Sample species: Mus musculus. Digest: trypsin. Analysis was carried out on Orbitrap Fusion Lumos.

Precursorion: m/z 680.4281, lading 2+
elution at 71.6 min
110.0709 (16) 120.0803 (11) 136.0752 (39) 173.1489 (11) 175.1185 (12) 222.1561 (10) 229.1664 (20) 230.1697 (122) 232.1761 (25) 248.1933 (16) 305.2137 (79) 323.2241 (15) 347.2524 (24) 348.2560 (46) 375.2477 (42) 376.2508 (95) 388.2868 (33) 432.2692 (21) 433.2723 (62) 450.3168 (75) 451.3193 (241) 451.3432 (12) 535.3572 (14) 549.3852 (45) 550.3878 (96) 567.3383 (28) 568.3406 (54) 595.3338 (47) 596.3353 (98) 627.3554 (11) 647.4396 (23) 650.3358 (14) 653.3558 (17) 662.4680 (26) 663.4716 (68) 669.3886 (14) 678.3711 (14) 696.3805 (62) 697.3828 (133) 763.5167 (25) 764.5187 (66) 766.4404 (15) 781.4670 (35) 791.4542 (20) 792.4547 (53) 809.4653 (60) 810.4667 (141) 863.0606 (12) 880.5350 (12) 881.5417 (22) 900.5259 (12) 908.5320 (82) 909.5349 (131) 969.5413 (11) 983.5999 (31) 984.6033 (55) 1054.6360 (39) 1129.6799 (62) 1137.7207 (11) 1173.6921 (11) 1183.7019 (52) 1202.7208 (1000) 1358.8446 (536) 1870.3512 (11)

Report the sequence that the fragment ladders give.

The precursor is at m/z 680.4281, its charge is 2+, and its neutral mass is 1358.842 Da.

Here is the y series, read from the C-terminus and starting from water plus a proton (19.018):
y1 451.3193: +432.3015 = K(+304.21)
y2 550.3878: +99.0685 = V
y3 663.4716: +113.0838 = L/I
y4 764.5187: +101.0471 = T
y6 984.6033: +220.0846 = a gap that could be G + Y
Intact peptide (MH+) less the final y ion: 375.25 = A with the terminal +304.21

b-ion series, N-terminus onward, starting at 1.007 (a proton):
b1 376.2508: +375.2435 = A with the terminal +304.21
b3 596.3353: +220.0845 = a gap that could be G + Y
b4 697.3828: +101.0475 = T
b5 810.4667: +113.0839 = L/I
b6 909.5349: +99.0682 = V
What is left from the last b ion to MH+ less water: 432.30 = K(+304.21)

From these steps alone: [TMTpro]-A{220.0845}TLVK[TMTpro]. I and L are not distinguished.

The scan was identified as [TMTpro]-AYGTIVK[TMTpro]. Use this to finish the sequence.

220.0845 = YG (calculated 220.085)
Its calculated mass is 1358.842 Da, and the precursor gives 1358.842.

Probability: 0.95
Peaks accounted for: imm Y 136.0752, tag ion 305.2137, a1 348.2560, b1 376.2508, y1 451.3193, y2 550.3878, a3 568.3406, b3 596.3353, y3 663.4716, a4 669.3886, b4 697.3828, y4 764.5187, b5-H2O 792.4547, b5 810.4667, a6 881.5417, b6 909.5349, y6 984.6033